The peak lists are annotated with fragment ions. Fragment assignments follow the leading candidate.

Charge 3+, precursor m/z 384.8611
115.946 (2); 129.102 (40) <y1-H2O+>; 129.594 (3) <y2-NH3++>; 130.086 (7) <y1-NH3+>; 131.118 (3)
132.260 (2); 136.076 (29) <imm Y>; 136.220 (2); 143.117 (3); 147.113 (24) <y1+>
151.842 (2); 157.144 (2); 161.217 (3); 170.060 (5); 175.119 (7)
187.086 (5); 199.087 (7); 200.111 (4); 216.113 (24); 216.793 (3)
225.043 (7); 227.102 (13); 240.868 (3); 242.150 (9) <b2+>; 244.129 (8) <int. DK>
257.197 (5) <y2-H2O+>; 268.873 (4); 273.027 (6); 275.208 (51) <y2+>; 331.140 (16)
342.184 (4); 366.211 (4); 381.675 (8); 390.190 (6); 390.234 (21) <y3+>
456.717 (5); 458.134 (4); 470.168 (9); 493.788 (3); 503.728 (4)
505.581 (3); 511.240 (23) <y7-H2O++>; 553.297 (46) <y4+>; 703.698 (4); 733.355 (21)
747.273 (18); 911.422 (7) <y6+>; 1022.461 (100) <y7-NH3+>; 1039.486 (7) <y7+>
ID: IQD[Carbamidomethyl]WYDKK [medium]

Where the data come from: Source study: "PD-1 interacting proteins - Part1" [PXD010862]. Derived from Mus musculus. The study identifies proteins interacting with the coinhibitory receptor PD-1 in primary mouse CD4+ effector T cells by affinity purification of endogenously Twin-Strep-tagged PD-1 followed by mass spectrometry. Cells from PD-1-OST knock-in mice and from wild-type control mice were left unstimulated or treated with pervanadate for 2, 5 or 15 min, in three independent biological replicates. Short-term expanded CD4+ T cells were lysed in n-dodecyl-β-maltoside buffer. Affinity purification was on Strep-Tactin beads with D-biotin elution, then tryptic digestion. Analysis was on an Orbitrap Fusion Lumos using DDA HCD for the spectral library and SWATH-MS for quantification. Sample details: material: CD4+ effector T cells; extract: Strep-Tactin affinity purification of PD-1 complexes. Enzyme: trypsin. Data were collected on Orbitrap Fusion Lumos. Fragment peaks have been charge-reduced to 1+ wherever their charge could be determined.